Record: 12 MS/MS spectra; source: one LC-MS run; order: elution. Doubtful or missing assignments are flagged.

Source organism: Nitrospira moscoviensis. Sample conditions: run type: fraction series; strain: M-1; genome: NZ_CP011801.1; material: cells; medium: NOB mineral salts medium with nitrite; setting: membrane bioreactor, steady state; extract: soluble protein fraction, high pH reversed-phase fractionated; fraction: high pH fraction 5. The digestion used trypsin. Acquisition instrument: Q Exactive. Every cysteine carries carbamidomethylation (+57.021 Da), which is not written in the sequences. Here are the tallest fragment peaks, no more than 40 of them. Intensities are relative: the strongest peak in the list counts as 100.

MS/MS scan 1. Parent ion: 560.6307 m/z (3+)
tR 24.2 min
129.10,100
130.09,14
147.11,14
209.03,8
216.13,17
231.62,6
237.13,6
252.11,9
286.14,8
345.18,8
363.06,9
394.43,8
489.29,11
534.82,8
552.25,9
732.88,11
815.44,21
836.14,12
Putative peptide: SKEGVLHNPHSFTVK [0.90]
Modified residues: none
Formula: C75H118N22O22
Theoretical neutral mass: 1678.8791 Da
Precursor mass error: -5.3 ppm
Taxon: Nitrospira moscoviensis
Measured neutral mass: 1678.870 Da
Order not shown by the fragments: S1-K2, G4-N8, P9-V14
Annotated peaks:
ion	m/z
y1	147.11
y7	815.44
y13++	732.88
b2	216.13
b3	345.18
y1-H2O	129.10
y1-NH3	130.09
int EGV	286.14

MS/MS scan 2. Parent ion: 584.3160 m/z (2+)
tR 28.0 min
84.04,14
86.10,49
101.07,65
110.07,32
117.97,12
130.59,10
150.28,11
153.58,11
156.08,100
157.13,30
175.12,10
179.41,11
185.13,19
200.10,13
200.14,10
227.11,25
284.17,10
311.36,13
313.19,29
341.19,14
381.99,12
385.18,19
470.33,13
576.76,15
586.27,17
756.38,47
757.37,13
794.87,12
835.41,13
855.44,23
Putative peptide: LAQVGLGGMGHK [0.99]
Modified residues: none
Formula: C50H86N16O14S
Theoretical neutral mass: 1166.6230 Da
Precursor mass error: -4.8 ppm
Taxon: Nitrospira moscoviensis
Measured neutral mass: 1166.617 Da
Order not shown by the fragments: L1-A2, G5-L6, G7-M9, H11-K12
Annotated peaks:
ion	m/z
y2	284.17
y3	341.19
y6	586.27
y8	756.38
y9	855.44
b2	185.13
b3	313.19
a2	157.13
int AQ	200.10
imm Q-NH3	84.04
imm L/I	86.10
imm Q	101.07
imm H	110.07

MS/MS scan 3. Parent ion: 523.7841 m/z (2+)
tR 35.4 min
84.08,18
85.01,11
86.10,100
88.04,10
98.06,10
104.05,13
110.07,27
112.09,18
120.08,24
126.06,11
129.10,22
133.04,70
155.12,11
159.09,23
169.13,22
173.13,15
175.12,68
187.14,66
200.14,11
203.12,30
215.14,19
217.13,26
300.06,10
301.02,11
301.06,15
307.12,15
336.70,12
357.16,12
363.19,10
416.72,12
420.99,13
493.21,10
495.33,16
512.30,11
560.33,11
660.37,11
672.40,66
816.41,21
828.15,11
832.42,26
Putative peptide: TLCPVLTSR [0.95]
Modified residues: only the fixed ones
Formula: C44H79N13O14S
Theoretical neutral mass: 1045.5590 Da
Precursor mass error: -5.1 ppm
Taxon: Nitrospira moscoviensis
Measured neutral mass: 1045.554 Da
Order not shown by the fragments: T1-L2, P4-L6, T7-S8
Annotated peaks:
ion	m/z
y1	175.12
y3	363.19
y6	672.40
y6++	336.70
y7	832.42
y7++	416.72
b2	215.14
b3-H2O	357.16
a2	187.14
imm L/I	86.10
imm R-NH3	112.09
imm C(cam)	133.04

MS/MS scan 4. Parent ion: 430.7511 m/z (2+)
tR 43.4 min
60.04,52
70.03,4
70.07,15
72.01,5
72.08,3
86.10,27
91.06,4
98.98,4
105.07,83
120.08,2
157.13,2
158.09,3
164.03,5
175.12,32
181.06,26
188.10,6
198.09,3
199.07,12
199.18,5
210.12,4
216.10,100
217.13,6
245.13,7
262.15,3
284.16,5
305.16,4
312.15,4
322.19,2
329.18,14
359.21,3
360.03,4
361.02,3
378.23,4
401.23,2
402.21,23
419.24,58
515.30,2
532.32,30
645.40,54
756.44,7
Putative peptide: SQIIPFR [0.99]
Modified residues: none
Formula: C40H65N11O10
Theoretical neutral mass: 859.4916 Da
Precursor mass error: -4.6 ppm
Taxon: Nitrospira moscoviensis
Measured neutral mass: 859.488 Da
Order not shown by the fragments: S1-Q2
Annotated peaks:
ion	m/z
y1	175.12
y2	322.19
y3	419.24
y4	532.32
y5	645.40
b2	216.10
b3	329.18
y1-NH3	158.09
y2-NH3	305.16
y3-H2O	401.23
y3-NH3	402.21
y4-NH3	515.30
y6-NH3	756.44
b2-H2O	198.09
b2-NH3	199.07
b3-NH3	312.15
a1	60.04
a2	188.10
int PF-CO	217.13
int PF	245.13
imm P	70.07
imm L/I	86.10
imm F	120.08

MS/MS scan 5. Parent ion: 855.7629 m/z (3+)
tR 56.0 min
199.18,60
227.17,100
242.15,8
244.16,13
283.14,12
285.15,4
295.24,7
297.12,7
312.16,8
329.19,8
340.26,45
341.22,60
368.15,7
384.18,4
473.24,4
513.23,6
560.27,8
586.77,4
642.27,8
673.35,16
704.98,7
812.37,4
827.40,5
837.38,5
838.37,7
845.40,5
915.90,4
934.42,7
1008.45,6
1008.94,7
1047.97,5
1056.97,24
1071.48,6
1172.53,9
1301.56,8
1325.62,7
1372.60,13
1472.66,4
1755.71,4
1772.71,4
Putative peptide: LIILPGQTEEVAETHCTSGSTPPK [0.99]
Modified residues: only the fixed ones
Formula: C110H181N29O39S
Theoretical neutral mass: 2564.2792 Da
Precursor mass error: -4.8 ppm
Taxon: Nitrospira moscoviensis
Measured neutral mass: 2564.267 Da
Order not shown by the fragments: G6-Q7, T8-V11, C16-T17, S18-T21, P23-K24
Annotated peaks:
ion	m/z
y2	244.16
y3	341.22
y7	673.35
y9	934.42
y10	1071.48
y11	1172.53
y11++	586.77
y12	1301.56
y13	1372.60
y17++	915.90
y19++	1008.45
y20++	1056.97
b2	227.17
b3	340.26
y6-NH3++	285.15
y20-H2O++	1047.97
a2	199.18
int PGQ	283.14
int ETH	368.15
int PGQT	384.18
int PGQTE	513.23
int PGQTEE	642.27

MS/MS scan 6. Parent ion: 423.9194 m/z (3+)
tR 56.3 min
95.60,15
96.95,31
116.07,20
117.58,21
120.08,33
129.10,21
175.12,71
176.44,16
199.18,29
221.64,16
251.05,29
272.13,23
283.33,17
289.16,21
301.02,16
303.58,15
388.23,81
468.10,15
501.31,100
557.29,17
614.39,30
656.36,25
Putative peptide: KDELAVLLVNR [0.99]
Modified residues: none
Formula: C56H100N16O17
Theoretical neutral mass: 1268.7452 Da
Precursor mass error: -7.0 ppm
Taxon: Nitrospira moscoviensis
Measured neutral mass: 1268.736 Da
Order not shown by the fragments: K1-A5
Annotated peaks:
ion	m/z
y1	175.12
y2	289.16
y3	388.23
y4	501.31
y5	614.39
b5	557.29
b6	656.36
y2-NH3	272.13

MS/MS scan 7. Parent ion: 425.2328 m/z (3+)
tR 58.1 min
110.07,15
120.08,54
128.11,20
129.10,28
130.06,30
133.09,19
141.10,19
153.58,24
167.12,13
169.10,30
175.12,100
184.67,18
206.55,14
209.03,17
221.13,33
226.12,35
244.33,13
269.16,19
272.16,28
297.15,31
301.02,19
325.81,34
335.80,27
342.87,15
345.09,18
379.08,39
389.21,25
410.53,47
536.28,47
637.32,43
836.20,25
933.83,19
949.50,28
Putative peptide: AGVPAGAITFVDR [0.90]
Modified residues: none
Formula: C57H92N16O17
Theoretical neutral mass: 1272.6826 Da
Precursor mass error: -4.8 ppm
Taxon: Nitrospira moscoviensis
Measured neutral mass: 1272.677 Da
Order not shown by the fragments: A1-P4, A5-I8, V11-D12
Annotated peaks:
ion	m/z
y1	175.12
y3	389.21
y4	536.28
y5	637.32
y9	949.50
int PAG	226.12
int PAGA	297.15
imm F	120.08

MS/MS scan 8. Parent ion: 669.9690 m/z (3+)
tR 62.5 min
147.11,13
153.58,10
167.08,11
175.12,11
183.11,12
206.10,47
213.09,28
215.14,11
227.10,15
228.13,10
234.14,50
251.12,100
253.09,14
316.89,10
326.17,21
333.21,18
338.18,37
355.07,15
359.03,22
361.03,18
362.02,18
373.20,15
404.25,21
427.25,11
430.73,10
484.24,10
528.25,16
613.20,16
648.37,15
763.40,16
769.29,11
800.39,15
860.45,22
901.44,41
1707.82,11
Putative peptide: MFACEHDGVTPDLMAVSK [0.90]
Modified residues: only the fixed ones
Formula: C85H134N22O28S3
Theoretical neutral mass: 2006.8900 Da
Precursor mass error: -2.4 ppm
Taxon: Nitrospira moscoviensis
Measured neutral mass: 2006.885 Da
Order not shown by the fragments: M1-T10, L13-M14
Annotated peaks:
ion	m/z
y1	147.11
y2	234.14
y3	333.21
y4	404.25
y6	648.37
y7	763.40
y8	860.45
y8++	430.73
a2	251.12
int PDL	326.17

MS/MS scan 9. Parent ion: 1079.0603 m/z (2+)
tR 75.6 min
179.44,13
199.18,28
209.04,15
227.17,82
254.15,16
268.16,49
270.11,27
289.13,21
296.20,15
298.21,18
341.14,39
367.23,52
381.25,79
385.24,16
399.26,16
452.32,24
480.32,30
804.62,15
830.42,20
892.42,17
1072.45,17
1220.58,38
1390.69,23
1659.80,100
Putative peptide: ILATVPGDAVAGTVEQNTCKL [0.90]
Modified residues: only the fixed ones
Formula: C92H157N25O32S
Theoretical neutral mass: 2156.1147 Da
Precursor mass error: -4.0 ppm
Taxon: Nitrospira moscoviensis
Measured neutral mass: 2156.106 Da
Order not shown by the fragments: P6-D8, A9-V10, A11-V14, E15-L21
Annotated peaks:
ion	m/z
y7	892.42
y11	1220.58
y13	1390.69
y16	1659.80
y16++	830.42
b2	227.17
b3	298.21
b4	399.26
b4-H2O	381.25
b5-H2O	480.32
a2	199.18
int VPG	254.15
int PGD	270.11
int CK	289.13
int PGDA	341.14
int LATV	385.24

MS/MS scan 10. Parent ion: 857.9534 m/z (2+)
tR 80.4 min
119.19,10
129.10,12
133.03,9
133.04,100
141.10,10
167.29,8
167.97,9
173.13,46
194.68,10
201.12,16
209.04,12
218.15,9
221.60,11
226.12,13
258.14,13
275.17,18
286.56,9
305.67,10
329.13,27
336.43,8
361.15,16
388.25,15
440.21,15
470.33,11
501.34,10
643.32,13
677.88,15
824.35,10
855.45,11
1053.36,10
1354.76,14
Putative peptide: TVCPAGVDVSDLILQK [0.90]
Modified residues: only the fixed ones
Formula: C74H127N19O25S
Theoretical neutral mass: 1713.8971 Da
Precursor mass error: -2.8 ppm
Taxon: Nitrospira moscoviensis
Measured neutral mass: 1713.892 Da
Order not shown by the fragments: T1-V2, P4-L12, Q15-K16
Annotated peaks:
ion	m/z
y2	275.17
y3	388.25
y4	501.34
y13	1354.76
y13++	677.88
b2	201.12
b3	361.15
y1-H2O	129.10
y2-NH3	258.14
a2	173.13
int PAG	226.12
int CPA	329.13
int PAGVD	440.21
imm C(cam)	133.04

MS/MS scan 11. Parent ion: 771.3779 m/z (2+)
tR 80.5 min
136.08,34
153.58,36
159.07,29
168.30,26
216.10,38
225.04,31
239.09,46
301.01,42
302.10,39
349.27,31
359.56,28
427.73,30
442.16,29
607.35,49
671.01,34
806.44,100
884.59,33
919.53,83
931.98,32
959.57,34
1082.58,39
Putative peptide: TGGEDYLAQFVVSR [0.90]
Modified residues: none
Formula: C68H104N18O23
Theoretical neutral mass: 1540.7522 Da
Precursor mass error: -7.1 ppm
Taxon: Nitrospira moscoviensis
Measured neutral mass: 1540.741 Da
Order not shown by the fragments: T1-G2, E4-D5, A8-Q9, F10-R14
Annotated peaks:
ion	m/z
y5	607.35
y7	806.44
y8	919.53
y9	1082.58
b2	159.07
b3	216.10
b5-H2O	442.16
int GED	302.10
imm Y	136.08

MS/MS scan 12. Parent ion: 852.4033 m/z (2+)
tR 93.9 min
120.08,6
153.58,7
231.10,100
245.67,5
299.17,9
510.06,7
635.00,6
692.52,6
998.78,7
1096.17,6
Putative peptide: NALMNQLFQEGQVPD [0.60]; alternatively none of these [0.40]
Measured neutral mass: 1702.792 Da
Annotated peaks:
ion	m/z
y2	231.10
b3	299.17
imm F	120.08